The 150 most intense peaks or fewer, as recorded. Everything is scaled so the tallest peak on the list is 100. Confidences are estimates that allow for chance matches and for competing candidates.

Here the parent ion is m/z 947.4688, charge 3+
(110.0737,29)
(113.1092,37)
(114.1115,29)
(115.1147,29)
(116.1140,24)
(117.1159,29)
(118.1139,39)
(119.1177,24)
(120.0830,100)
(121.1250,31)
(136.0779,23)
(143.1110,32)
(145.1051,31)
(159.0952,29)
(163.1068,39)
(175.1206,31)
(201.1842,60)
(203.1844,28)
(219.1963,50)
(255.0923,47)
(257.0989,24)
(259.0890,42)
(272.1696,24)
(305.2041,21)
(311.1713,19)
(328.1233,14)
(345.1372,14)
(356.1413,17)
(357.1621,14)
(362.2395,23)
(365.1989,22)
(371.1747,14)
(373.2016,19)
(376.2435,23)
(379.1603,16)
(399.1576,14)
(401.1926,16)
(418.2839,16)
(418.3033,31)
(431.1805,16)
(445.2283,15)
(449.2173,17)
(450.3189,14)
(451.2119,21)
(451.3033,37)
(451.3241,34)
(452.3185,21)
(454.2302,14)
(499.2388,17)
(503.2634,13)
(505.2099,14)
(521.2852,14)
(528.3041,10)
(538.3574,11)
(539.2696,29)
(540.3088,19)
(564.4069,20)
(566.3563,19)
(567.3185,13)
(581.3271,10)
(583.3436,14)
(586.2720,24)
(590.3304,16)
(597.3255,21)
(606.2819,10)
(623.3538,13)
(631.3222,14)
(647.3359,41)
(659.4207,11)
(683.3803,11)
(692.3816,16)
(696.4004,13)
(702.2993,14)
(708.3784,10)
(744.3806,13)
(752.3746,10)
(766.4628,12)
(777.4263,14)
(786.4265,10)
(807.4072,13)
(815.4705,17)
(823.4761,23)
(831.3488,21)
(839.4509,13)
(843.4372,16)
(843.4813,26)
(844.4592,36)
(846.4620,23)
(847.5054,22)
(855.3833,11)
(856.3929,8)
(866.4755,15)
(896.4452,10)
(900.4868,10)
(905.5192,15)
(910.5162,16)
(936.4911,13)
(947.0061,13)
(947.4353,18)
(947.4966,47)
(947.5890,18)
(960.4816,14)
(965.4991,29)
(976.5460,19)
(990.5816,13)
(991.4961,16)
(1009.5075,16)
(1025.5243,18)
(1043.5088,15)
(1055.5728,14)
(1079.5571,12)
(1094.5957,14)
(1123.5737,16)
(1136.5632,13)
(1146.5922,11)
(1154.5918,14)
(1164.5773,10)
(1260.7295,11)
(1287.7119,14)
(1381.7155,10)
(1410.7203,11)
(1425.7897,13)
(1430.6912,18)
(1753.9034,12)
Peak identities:
tag reporter: 113.1092
tag reporter: 114.1115
tag reporter: 115.1147
tag reporter: 116.1140
tag reporter: 117.1159
tag reporter: 118.1139
tag reporter: 119.1177
b1: 362.2395
y1: 451.3241
y2: 564.4069
b3: 590.3304
b4: 647.3359
y4: 766.4628
y5: 823.4761
b6: 843.4813
y6: 910.5162
y7: 1025.5243
y8-H2O: 1136.5632
b9-H2O: 1146.5922
y8: 1154.5918
b11: 1410.7203
y10: 1430.6912
Rank 1: [iTRAQ8plex]-GPMGPVFSSFVFEEDSGSDLK[iTRAQ8plex]
Match confidence: high
PTMs: an iTRAQ 8-plex tag on the N-terminus and an iTRAQ 8-plex tag on K21
Molecular formula: C114[13C]14H194N28[15N]2O40S
Calculated monoisotopic mass: 2839.4200 Da
Error: -12.5 ppm
Intensity explained: 20%

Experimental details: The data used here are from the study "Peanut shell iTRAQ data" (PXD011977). The sample was sourced from Arachis hypogaea. Recorded for this sample: run type: fraction series; material: shell; extract: high-pH reversed-phase peptide fraction; itraq channels: mixed treatment conditions. Digested with trypsin. The experiment used TripleTOF 5600 as its mass spectrometer.